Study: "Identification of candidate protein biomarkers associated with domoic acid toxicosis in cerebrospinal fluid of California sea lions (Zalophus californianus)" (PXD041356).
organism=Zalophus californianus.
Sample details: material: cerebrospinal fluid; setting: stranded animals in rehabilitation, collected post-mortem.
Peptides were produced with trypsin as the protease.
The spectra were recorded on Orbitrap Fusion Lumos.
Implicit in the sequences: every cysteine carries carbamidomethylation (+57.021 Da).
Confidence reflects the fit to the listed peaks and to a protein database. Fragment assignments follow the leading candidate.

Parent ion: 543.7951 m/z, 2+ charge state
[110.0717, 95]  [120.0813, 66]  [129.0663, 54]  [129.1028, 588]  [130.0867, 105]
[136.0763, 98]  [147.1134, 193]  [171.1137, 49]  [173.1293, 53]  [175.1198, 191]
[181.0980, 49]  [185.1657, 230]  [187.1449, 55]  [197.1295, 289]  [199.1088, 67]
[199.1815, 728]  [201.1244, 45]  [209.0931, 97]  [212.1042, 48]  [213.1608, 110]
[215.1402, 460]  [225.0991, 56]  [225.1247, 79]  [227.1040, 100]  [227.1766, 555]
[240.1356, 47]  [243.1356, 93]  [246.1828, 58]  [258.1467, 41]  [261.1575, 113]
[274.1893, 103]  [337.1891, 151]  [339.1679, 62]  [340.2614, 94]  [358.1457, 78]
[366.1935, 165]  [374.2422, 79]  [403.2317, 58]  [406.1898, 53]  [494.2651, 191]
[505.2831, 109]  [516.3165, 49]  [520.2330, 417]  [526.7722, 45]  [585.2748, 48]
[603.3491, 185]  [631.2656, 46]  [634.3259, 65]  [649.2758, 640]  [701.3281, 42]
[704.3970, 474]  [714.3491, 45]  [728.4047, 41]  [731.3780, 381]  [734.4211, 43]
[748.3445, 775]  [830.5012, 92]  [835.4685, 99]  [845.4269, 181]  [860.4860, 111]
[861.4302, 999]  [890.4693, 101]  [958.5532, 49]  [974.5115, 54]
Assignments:
  175.12 y1 +R
  274.19 y2 +V
  403.23 y3 +E
  516.32 y4 +I
  603.35 y5 +S
  704.40 y6 +T
  860.49 y8 +GV
  227.10 b2 +EP
  209.09 b2-H2O
  199.11 a2
Peptide matches:
- EPGVTSIEVR (probable, 90%)
Chemical formula: C46H79N13O17
Monoisotopic mass: 1085.5717 Da
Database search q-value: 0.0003
Protein match: Transmembrane protein 132A isoform X1 (TMEM132A, A0A6J2BX97)
Location: 607-616
Observed mass: 1085.576 Da
Residues whose order the peaks leave open: E1-P2, G3-V4
Probably mixed in: LIIVEGCQR (2+, m/z 544.30): b2 227.18, b3 340.26, y4 520.23, y5 649.28, y6 748.34, y7 861.43, y8 974.51